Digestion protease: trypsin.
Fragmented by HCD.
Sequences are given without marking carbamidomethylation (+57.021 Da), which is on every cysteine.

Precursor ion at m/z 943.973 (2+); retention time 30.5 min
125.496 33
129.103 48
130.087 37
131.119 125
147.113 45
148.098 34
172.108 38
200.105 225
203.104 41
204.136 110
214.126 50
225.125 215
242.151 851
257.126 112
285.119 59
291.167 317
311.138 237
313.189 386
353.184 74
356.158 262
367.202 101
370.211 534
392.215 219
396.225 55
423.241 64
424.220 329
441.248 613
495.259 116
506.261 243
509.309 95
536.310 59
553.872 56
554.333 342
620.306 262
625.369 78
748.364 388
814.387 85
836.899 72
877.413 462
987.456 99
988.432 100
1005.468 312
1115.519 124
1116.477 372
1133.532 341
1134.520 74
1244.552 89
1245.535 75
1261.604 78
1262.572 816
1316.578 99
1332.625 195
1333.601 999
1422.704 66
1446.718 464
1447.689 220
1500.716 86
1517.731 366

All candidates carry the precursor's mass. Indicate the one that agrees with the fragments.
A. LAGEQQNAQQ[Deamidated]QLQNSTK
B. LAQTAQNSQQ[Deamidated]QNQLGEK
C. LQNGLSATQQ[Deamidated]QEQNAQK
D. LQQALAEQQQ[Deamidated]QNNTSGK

The answer is D.

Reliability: highly likely
Assignments: y1 (147.11), y2 (204.14), y3 (291.17), y4 (392.22), y5 (506.26), y6 (620.31), y7 (748.36), y8 (877.41), y9 (1005.47), y10 (1133.53), y11 (1262.57), y12 (1333.60), y14 (1517.73), b2 (242.15), b3 (370.21), b4 (441.25), b5 (554.33), b6 (625.37), y1-H2O (129.10), y1-NH3 (130.09), y9-H2O (987.46), y9-NH3 (988.43), y10-H2O (1115.52), y11-H2O (1244.55), y11-NH3 (1245.54), y12-NH3 (1316.58), y14-NH3 (1500.72), y15-H2O++ (814.39), b2-NH3 (225.13), b3-NH3 (353.18), b4-H2O (423.24), b4-NH3 (424.22), internal QA-CO (172.11), internal QA (200.11), internal QQ (257.13), internal QAL (313.19)